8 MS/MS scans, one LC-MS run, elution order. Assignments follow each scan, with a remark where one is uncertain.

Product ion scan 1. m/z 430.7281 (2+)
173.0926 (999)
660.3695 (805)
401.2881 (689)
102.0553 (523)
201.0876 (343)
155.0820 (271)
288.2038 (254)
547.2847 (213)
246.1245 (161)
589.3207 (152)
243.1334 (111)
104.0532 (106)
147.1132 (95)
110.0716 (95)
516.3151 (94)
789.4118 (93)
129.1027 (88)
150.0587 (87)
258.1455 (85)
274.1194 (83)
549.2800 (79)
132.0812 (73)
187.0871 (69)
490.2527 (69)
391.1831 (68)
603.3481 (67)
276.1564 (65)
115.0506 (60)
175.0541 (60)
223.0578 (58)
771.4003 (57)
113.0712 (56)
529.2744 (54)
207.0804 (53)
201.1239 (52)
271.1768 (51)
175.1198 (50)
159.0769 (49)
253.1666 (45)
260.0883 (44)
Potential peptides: {"AEGSDIRL": 0.99}
Modifications: none; Elemental formula: C35H61N11O14; Share of listed intensity explained: 62%; From protein: Protein disulfide-isomerase (p4hb, A0A0R4IPV5); Residues: 70-77; Species: Danio rerio; Neutral mass: 859.442 Da; Specificity: one end was not made by the enzyme; Order taken from the database: R7-L8
Explained peaks: immonium E at 102.0553, a2 at 173.0926, b2 at 201.0876, internal GSD at 260.0883, y2-NH3 at 271.1768, y2 at 288.2038, y3 at 401.2881, y4 at 516.3151, y5 at 603.3481, y6 at 660.3695, y7-H2O at 771.4003, y7 at 789.4118

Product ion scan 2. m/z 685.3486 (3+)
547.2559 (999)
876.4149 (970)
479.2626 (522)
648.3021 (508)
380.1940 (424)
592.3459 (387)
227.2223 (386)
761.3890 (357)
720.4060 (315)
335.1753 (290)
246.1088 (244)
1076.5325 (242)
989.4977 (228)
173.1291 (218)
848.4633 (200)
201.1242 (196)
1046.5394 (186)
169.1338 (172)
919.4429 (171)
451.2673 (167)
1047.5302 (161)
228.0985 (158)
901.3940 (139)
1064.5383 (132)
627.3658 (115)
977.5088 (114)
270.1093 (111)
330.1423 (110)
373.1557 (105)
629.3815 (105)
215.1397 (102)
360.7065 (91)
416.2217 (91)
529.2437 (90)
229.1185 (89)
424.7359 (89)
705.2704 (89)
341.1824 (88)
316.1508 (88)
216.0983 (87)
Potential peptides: {"LEHVIQQESIDITPDGMK at M+1": 0.99}
Modifications: none; Elemental formula: C88H145N23O31S; Share of listed intensity explained: 75%; From protein: Activator 1 subunit 5 (rfc5, Q6DRK4); Residues: 180-197; Species: Danio rerio; Neutral mass: 2053.024 Da (M+1 peak); Order taken from the database: L1-H3, P14-D15, G16-K18
Explained peaks: internal SI-CO at 173.1291, internal SI at 201.1242, a2 at 215.1397, internal ID at 229.1185, internal PDG at 270.1093, internal SID at 316.1508, y3 at 335.1753, b6++ at 360.7065, b3 at 380.1940, b7-NH3++ at 416.2217, b7++ at 424.7359, a4 at 451.2673, b4 at 479.2626, y5-H2O at 529.2437, y5 at 547.2559, b5 at 592.3459, y6 at 648.3021, b6 at 720.4060, y7 at 761.3890, b7 at 848.4633, y8 at 876.4149, b8 at 977.5088, y9 at 989.4977, b9 at 1064.5383, y10 at 1076.5325

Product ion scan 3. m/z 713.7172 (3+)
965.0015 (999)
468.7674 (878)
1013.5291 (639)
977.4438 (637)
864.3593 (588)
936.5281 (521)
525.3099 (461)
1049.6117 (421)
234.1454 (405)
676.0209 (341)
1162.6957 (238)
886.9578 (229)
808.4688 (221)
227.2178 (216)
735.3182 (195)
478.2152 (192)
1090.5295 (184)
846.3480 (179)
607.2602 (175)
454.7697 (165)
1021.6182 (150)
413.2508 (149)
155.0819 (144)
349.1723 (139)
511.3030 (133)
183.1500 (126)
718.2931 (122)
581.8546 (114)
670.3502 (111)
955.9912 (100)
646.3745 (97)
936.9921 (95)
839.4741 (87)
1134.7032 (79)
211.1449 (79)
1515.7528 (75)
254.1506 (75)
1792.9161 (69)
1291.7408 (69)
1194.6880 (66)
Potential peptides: {"IPGVTRPSLQIIEQEEDSK": 0.70, "IPGVTRPSQLIIEQEEDSK": 0.30}
These differ by one swap of neighbours.
Neutral mass: 2138.130 Da
Explained peaks for the leading candidate: internal PG at 155.0819, a2 at 183.1500, b2 at 211.1449, y2 at 234.1454, internal PGV at 254.1506, y3 at 349.1723, y4 at 478.2152, internal PGVTR at 511.3030, b10++ at 525.3099, b11++ at 581.8546, y5 at 607.2602, y18+++ at 676.0209, y6-NH3 at 718.2931, y6 at 735.3182, b8 at 808.4688, y7-H2O at 846.3480, y7 at 864.3593, y15++ at 886.9578, y17-H2O++ at 955.9912, y17++ at 965.0015, y8 at 977.4438, y18++ at 1013.5291, a10 at 1021.6182, b10 at 1049.6117, y9 at 1090.5295, a11 at 1134.7032, b11 at 1162.6957, y13 at 1515.7528

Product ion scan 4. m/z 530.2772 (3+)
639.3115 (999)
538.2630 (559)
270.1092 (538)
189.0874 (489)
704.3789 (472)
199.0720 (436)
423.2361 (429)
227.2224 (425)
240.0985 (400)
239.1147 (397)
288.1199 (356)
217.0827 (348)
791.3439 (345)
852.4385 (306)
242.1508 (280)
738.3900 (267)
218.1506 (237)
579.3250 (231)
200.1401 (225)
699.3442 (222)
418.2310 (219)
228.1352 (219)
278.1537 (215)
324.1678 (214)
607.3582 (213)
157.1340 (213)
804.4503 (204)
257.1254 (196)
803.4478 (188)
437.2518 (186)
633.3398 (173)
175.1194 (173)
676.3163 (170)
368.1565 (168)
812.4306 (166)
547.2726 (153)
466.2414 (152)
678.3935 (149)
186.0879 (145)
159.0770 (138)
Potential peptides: {"DTAIQQQVANLQMK at M+1": 0.90}
Modifications: none; Elemental formula: C66H114N20O23S; Share of listed intensity explained: 38%; From protein: Cytoplasmic dynein 1 heavy chain 1 (dync1h1, Q2LEK1); Residues: 1228-1241; Species: Danio rerio; Neutral mass: 1587.810 Da (M+1 peak); Order taken from the database: D1-T2, I4-Q7, N10-Q12, M13-K14
Explained peaks: a2 at 189.0874, b2-H2O at 199.0720, b2 at 217.0827, b3-H2O at 270.1092, y2 at 278.1537, b3 at 288.1199, y5 at 633.3398, b6-H2O at 639.3115, y6 at 704.3789, y7 at 803.4478, y7 13C at 804.4503

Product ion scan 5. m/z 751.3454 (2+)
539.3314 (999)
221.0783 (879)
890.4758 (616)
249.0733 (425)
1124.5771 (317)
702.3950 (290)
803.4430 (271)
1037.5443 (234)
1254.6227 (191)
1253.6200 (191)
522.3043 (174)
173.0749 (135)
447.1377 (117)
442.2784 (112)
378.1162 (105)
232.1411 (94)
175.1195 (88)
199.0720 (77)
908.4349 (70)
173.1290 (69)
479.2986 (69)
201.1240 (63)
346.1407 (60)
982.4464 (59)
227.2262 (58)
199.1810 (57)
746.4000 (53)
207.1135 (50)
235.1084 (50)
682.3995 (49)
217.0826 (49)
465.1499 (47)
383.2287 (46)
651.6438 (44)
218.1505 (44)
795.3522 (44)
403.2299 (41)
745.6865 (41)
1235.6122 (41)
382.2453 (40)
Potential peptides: {"C[+45.9877]VESFSTYPPLGR": 0.90}
From protein: Elongation factor 1-alpha (eef1a, Q92005); Residues: 411-423; Species: Danio rerio; Neutral mass: 1500.676 Da
Explained peaks: y1 at 175.1195, internal ES-H2O at 199.0720, internal SF-CO at 207.1135, internal ES at 217.0826, a2 at 221.0783, y2 at 232.1411, internal SF at 235.1084, b2 at 249.0733, b3 at 378.1162, y4 at 442.2784, b4-H2O at 447.1377, b4 at 465.1499, y5-NH3 at 522.3043, y5 at 539.3314, y6 at 702.3950, y7 at 803.4430, y8 at 890.4758, y9 at 1037.5443, y10 at 1124.5771, y11-H2O at 1235.6122, y11 at 1253.6200, y11 13C at 1254.6227

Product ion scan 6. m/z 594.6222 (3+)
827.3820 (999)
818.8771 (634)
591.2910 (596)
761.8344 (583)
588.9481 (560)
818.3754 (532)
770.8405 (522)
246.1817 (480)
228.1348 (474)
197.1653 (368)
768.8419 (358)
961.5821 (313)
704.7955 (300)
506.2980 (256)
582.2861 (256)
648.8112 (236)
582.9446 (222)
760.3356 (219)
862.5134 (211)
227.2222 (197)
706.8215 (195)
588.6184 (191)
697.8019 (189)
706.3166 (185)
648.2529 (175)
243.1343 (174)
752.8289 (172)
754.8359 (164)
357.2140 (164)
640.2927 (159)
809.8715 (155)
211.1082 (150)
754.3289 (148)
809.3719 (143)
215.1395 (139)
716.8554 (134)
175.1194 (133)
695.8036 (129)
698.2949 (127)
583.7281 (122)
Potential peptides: no confident match
Neutral mass: 1780.845 Da

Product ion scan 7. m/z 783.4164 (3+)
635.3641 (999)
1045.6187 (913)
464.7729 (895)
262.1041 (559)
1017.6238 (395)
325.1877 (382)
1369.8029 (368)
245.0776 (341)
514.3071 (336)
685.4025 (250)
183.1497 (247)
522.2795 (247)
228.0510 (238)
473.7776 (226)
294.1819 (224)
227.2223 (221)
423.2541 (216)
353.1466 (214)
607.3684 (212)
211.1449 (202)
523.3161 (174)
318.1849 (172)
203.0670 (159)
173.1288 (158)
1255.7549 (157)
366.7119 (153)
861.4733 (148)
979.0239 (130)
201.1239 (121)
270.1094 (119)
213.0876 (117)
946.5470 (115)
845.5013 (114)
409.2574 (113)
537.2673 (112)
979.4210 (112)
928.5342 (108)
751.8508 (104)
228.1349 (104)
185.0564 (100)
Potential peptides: {"RDIHLPITVPINPDGTFSINE": 0.90}
Modifications: none; Elemental formula: C105H166N28O33; Share of listed intensity explained: 86%; From protein: Vitellogenin 5 precursor (vtg5, A0A8M1N6R0); Residues: 1325-1345; Species: Danio rerio; Neutral mass: 2347.227 Da; Specificity: one end was not made by the enzyme; Order taken from the database: R1-H4, P10-I11, P13-I19, N20-E21
Explained peaks: internal TV-CO at 173.1288, internal LP-CO at 183.1497, internal TV at 201.1239, internal LP at 211.1449, internal PD at 213.0876, internal IN at 228.1349, y2-NH3 at 245.0776, y2 at 262.1041, internal PDG at 270.1094, b5++ at 318.1849, internal PIN at 325.1877, b6++ at 366.7119, b7++ at 423.2541, b8-H2O++ at 464.7729, b8++ at 473.7776, b9-H2O++ at 514.3071, b4 at 522.2795, b9++ at 523.3161, internal PINPD at 537.2673, a5 at 607.3684, b5 at 635.3641, b12++ at 685.4025, b7 at 845.5013, b16-H2O++ at 861.4733, b8-H2O at 928.5342, b8 at 946.5470, b18-NH3++ at 979.0239, a9 at 1017.6238, b9 at 1045.6187, b11 at 1255.7549, b12 at 1369.8029

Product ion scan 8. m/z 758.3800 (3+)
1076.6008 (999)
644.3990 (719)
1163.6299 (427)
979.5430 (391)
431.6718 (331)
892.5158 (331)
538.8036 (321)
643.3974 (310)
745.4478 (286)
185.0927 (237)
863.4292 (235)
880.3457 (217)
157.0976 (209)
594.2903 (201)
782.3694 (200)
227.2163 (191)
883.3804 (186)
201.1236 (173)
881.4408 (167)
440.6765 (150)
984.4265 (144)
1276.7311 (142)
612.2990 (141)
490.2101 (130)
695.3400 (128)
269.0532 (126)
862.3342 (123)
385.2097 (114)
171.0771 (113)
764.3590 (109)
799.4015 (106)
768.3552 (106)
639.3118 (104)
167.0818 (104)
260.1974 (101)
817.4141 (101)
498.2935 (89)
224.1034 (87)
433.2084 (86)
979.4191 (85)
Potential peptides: {"TS[Phospho]PGSTVTSVLSPSFTPTSVIK": 0.80}
Neutral mass: 2272.118 Da
Explained peaks: internal SP-CO at 157.0976, internal SP-H2O at 167.0818, b2-H3PO4 at 171.0771, internal SP at 185.0927, internal TV at 201.1236, y2 at 260.1974, b2 at 269.0532, internal LSPS at 385.2097, internal PSFT at 433.2084, internal PTSVI at 498.2935, y10++ at 538.8036, b7-H3PO4 at 612.2990, y6 at 644.3990, y7 at 745.4478, b9-H2O at 880.3457, y8 at 892.5158, b10-H2O at 979.4191, y9 at 979.5430, y10 at 1076.6008, y11 at 1163.6299

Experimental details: The analysed material came from Danio rerio. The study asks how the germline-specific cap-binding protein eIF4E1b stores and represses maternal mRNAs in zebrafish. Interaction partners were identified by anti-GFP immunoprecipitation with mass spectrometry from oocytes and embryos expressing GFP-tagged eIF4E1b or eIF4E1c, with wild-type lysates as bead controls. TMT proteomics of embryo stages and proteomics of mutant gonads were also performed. For digestion, trypsin was used. Fragmentation type: HCD.